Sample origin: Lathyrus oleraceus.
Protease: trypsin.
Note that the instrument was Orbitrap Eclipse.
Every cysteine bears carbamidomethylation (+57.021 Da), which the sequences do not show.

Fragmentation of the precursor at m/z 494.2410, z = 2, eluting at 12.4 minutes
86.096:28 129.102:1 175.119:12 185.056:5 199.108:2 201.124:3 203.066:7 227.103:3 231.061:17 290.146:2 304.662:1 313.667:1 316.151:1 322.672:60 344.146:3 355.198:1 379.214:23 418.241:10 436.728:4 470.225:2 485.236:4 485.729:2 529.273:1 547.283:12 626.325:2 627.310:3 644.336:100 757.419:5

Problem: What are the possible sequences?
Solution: DDLPEKDR (prob. 0.99)

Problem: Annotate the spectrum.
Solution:
86.096  immonium L/I
175.119  y1
199.108  internal PE-CO
203.066  a2
227.103  internal PE
231.061  b2
290.146  y2
313.667  y5-H2O²⁺
316.151  a3
322.672  y5²⁺
344.146  b3
355.198  internal PEK
379.214  y6²⁺
418.241  y3
436.728  y7²⁺
470.225  internal PEKD
485.236  prec-H2O²⁺
485.729  prec-NH3²⁺
529.273  y4-H2O
547.283  y4
626.325  y5-H2O
627.310  y5-NH3
644.336  y5
757.419  y6

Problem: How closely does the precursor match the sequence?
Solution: Calculated m/z: 494.2407; error: +0.6 ppm.

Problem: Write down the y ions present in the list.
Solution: y1, y2, y3, y4, y5, y6 and y7.

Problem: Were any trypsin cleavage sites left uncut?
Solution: 1, on the C-terminal side of K6.

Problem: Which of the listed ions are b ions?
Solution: b2 and b3.